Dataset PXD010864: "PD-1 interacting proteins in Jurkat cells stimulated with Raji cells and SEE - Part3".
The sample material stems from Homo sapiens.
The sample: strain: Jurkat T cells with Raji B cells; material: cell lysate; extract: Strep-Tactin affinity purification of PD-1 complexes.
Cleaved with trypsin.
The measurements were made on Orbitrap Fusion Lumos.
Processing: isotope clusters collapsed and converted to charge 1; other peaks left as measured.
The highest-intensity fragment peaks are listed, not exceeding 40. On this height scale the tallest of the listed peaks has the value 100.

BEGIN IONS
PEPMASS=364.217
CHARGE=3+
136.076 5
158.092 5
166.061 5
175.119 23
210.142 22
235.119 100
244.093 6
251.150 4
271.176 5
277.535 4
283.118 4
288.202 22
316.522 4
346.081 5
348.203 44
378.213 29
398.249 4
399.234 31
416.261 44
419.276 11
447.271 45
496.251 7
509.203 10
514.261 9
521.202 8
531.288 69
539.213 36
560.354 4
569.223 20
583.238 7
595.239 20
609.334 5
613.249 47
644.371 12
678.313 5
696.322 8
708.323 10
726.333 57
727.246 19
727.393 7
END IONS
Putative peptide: PHLVLDQLR
Confidence: very high
Other possibilities: none in contention
Modifications: none
Share of listed intensity explained: 56%
Bonds covered: 7 of 8
Measured neutral mass: 1089.629 Da
Cleavage: one end was not made by the enzyme
Order not fixed by the main ion series: P1-H2
Ions assigned:
175.119 y1
288.202 y2
416.261 y3
531.288 y4
644.371 y5
235.119 b2
348.203 b3
447.271 b4
560.354 b5
158.092 y1-NH3
271.176 y2-NH3
398.249 y3-H2O
399.234 y3-NH3
514.261 y4-NH3
419.276 a4
244.093 internal DQ
251.150 internal HL